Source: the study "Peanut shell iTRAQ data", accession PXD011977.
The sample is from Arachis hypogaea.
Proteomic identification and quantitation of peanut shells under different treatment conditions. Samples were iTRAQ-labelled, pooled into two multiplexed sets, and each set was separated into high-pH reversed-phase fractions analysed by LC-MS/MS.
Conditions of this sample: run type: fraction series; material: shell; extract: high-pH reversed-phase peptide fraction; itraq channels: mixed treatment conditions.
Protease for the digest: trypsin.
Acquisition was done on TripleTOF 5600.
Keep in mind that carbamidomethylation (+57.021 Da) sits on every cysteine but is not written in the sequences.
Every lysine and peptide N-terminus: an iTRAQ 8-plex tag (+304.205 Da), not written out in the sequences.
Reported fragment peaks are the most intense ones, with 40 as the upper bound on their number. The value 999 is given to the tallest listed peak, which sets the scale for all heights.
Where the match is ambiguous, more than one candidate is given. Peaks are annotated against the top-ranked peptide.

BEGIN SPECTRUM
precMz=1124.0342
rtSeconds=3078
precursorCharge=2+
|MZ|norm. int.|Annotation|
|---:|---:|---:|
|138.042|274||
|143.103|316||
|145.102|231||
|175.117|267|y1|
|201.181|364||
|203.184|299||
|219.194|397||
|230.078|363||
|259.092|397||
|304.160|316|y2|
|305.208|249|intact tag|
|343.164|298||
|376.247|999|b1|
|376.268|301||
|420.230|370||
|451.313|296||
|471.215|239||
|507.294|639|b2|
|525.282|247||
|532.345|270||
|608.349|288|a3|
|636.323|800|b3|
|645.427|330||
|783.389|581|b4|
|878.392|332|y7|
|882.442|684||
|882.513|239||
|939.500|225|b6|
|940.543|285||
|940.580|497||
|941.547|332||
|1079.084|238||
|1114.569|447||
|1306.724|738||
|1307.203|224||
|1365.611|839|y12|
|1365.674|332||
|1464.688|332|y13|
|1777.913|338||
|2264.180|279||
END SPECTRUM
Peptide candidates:
1. AMEFVGTTVESLNMEER (99%)
Formula: C88[13C]7H155N24[15N]O33S2 | Mass error: -14.6 ppm | Explained intensity: 38% | Protein: Aconitase/3-isopropylmalate dehydratase large subunit alpha/beta/alpha domain-containing protein (Ahy_A08g041269, A0A445C252) | Location: 274-290 | Taxon: Arachis hypogaea | Neutral mass: 2246.054 Da | Stretches of unproven order: T7-E10, S11-E15